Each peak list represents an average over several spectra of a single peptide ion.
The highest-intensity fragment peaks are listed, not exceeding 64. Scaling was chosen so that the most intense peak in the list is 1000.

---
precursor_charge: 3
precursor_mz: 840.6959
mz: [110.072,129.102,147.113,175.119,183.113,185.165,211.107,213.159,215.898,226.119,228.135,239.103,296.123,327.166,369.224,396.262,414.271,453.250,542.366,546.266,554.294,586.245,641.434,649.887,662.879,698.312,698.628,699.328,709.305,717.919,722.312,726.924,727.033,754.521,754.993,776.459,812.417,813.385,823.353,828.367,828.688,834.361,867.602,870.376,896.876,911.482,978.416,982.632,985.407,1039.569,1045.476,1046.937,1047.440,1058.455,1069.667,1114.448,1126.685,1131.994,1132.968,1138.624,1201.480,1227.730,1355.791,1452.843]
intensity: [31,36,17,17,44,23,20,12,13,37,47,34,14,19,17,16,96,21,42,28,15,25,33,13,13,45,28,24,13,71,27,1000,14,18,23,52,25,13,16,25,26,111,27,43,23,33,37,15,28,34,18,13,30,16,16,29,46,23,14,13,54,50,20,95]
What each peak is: 110.07 (Imm-H) | 175.12 (y1) | 722.31 (y12++) | 754.99 (y19+++) | 823.35 (y14++) | 870.38 (y7) | 896.88 (y15++) | 978.42 (y16++) | 985.41 (y8) | 1046.94 (y17++) | 1047.44 (y17++ M+1) | 1114.45 (y9) | 1131.99 (y19++) | 1201.48 (y10)
Peptide: [Carbamyl]-VDGLHYFSDNKSEDGDQTYMR
Conf.: 90%
Modifications: carbamylation on the N-terminus; Molecular formula: C106H154N30O40S; Explained intensity: 14%

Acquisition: The sample material stems from Escherichia coli. Fragmentation was done with HCD.